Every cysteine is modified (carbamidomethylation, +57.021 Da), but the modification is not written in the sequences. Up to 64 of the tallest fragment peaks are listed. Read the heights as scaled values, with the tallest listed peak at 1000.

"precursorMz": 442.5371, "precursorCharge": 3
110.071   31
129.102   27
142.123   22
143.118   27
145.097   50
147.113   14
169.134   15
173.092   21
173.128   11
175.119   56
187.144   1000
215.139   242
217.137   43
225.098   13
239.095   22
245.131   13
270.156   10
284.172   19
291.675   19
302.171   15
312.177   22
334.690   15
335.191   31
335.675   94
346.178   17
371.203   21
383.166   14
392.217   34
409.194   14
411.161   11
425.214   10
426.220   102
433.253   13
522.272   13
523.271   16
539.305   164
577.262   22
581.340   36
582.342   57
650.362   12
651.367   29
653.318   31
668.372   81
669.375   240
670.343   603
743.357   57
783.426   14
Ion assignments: 175.119 y(1), 743.357 y(6), 577.262 y(10)++, 173.092 b(2), 145.097 a(2), 110.071 Imm-H
Interpretation: TASADHPNGNWR 90%
Elemental formula: C55H80N20O19 | Monoisotopic mass: 1324.5909 Da | Matched intensity: 7% | Bonds covered: 3 of 11 | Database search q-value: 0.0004 | From protein: Vacuolar transporter chaperone complex subunit 4 (A0A0F7SEC0) | Residues: 444-455 | Taxon: Phaffia rhodozyma | Neutral mass: 1324.589 Da
Likely also present: TISPLSHK/2 at m/z 441.76, with 147.113 y(1), 215.139 b(2), 284.172 y(2), 302.171 b(3), 371.203 y(3), 581.340 y(5), 668.372 y(6)

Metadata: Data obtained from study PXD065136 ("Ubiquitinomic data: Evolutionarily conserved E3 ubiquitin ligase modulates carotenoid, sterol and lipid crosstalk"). The sample originates from Phaffia rhodozyma. Sample conditions: strain: CBS 6938; material: cells; time: 12 h culture; extract: K-ε-GG ubiquitin remnant peptide enrichment. The digesting enzyme was trypsin. Instrument: Q Exactive HF-X, HCD.